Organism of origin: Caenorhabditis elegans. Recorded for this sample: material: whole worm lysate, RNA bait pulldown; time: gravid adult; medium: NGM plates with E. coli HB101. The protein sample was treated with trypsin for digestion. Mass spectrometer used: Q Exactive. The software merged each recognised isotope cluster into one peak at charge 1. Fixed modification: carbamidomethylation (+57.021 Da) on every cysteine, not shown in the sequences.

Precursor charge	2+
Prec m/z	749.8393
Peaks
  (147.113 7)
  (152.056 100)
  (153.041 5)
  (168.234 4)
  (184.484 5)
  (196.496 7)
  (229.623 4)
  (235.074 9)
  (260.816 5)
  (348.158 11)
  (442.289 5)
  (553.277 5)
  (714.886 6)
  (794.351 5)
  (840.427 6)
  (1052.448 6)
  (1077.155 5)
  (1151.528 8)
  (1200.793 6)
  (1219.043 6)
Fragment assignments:
y1 +K 147.11
y9 1052.45
y10 +V 1151.53
b2 +M[Oxidation]S 235.07
b3 +I 348.16
Suggested sequence: M[Oxidation]SIVEEADQFGEK (0.90)
PTMs: oxidation on M1
Monoisotopic mass: 1497.6657 Da
Precursor error: -1.1 ppm
Backbone bonds with an ion: 4 of 12
From protein: Alpha-1,4 glucan phosphorylase (pygl-1, Q9N5U1)
Precursor neutral mass: 1497.664 Da